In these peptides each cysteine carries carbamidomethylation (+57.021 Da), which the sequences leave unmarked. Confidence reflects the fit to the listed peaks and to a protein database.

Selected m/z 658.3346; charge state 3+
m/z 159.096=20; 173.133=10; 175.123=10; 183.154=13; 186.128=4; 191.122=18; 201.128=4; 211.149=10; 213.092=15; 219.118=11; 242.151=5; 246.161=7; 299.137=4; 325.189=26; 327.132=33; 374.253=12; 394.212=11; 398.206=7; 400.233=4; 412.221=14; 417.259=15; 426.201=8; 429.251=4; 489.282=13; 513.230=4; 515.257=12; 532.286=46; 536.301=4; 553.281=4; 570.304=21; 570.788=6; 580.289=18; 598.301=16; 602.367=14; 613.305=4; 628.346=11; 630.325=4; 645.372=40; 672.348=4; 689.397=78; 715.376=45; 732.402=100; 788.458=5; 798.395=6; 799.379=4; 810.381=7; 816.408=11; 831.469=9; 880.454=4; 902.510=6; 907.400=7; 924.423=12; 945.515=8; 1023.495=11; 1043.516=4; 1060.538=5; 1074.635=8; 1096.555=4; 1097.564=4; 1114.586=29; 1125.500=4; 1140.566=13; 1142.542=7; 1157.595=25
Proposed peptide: FAPLNSWPDNVSLDK[+43.0058]AR
Probability: 90%
Mods: carbamylation on K15
Calculated monoisotopic mass: 1971.9803 Da
Precursor mass error: +0.9 ppm
Matched intensity: 55%
Residues whose order the peaks leave open: F1-P3, N5-S6, K15-R17
Identified fragments: 417.259 = y3 | 532.286 = y4 | 645.372 = y5 | 732.402 = y6 | 831.469 = y7 | 945.515 = y8 | 1060.538 = y9 | 1157.595 = y10 | 672.348 = y11++ | 553.281 = y14+++ | 429.251 = b4 | 630.325 = b6 | 816.408 = b7 | 1142.542 = b10 | 400.233 = y3-NH3 | 515.257 = y4-NH3 | 628.346 = y5-NH3 | 715.376 = y6-NH3 | 1043.516 = y9-NH3 | 1140.566 = y10-NH3 | 570.788 = y10-NH3++ | 613.305 = b6-NH3 | 798.395 = b7-H2O | 799.379 = b7-NH3 | 1125.500 = b10-NH3 | 325.189 = int(PLN) | 327.132 = int(PDN) | 412.221 = int(PLNS) | 426.201 = int(PDNV) | 513.230 = int(PDNVS) | 598.301 = int(PLNSW)

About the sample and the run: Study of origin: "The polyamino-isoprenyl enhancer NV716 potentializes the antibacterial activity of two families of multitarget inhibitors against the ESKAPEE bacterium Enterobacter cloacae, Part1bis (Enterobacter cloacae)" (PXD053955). Derived from Enterobacter cloacae. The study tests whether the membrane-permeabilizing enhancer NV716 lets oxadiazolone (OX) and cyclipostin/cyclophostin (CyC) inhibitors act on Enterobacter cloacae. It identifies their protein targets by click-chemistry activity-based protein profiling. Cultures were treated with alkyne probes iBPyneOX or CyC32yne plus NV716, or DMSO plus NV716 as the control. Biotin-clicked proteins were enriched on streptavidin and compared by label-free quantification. Recorded for this sample: strain: ATCC 23355; material: cell lysate; extract: streptavidin enrichment of click-labelled proteins. Enzymatic digestion was performed using trypsin. The mass spectrometer was Q Exactive Plus. Charge deconvolution was applied to those fragments whose charge was readable.